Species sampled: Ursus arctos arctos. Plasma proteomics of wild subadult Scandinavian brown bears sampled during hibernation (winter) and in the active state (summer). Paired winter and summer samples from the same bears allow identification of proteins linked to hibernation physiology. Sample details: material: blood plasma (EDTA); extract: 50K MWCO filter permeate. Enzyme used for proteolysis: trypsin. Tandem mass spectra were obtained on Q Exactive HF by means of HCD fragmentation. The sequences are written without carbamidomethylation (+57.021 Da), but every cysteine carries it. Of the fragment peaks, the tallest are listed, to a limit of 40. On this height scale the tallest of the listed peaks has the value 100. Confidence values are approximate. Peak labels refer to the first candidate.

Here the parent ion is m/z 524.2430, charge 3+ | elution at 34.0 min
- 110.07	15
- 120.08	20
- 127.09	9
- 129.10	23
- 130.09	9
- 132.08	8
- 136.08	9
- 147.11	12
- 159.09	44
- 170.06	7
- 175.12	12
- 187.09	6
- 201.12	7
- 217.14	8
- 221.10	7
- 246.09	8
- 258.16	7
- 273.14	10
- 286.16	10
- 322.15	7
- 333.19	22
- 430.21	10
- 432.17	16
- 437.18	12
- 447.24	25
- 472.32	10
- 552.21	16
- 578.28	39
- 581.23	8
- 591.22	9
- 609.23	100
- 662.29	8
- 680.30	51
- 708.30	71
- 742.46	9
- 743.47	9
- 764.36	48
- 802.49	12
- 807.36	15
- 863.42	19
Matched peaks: y1 147.11 | y2 333.19 | y3 447.24 | y4 578.28 | y5 764.36 | y6 863.42 | b2 221.10 | b3 322.15 | b4 437.18 | b5 552.21 | b6 609.23 | b7 708.30 | b8 807.36 | y1-H2O 129.10 | y1-NH3 130.09 | y3-NH3 430.21 | b6-H2O 591.22 | a6 581.23 | a7 680.30 | int MN 246.09 | int VW-CO 258.16 | int VW 286.16 | int WMN 432.17 | Imm-H 110.07 | Imm-W 159.09
Call: [Delta:H(2)C(2)]-HGTDDGVVWMNWK - 85%
Monoisotopic mass: 1569.7034 Da | Intensity explained: 81% | Measured neutral mass: 1569.707 Da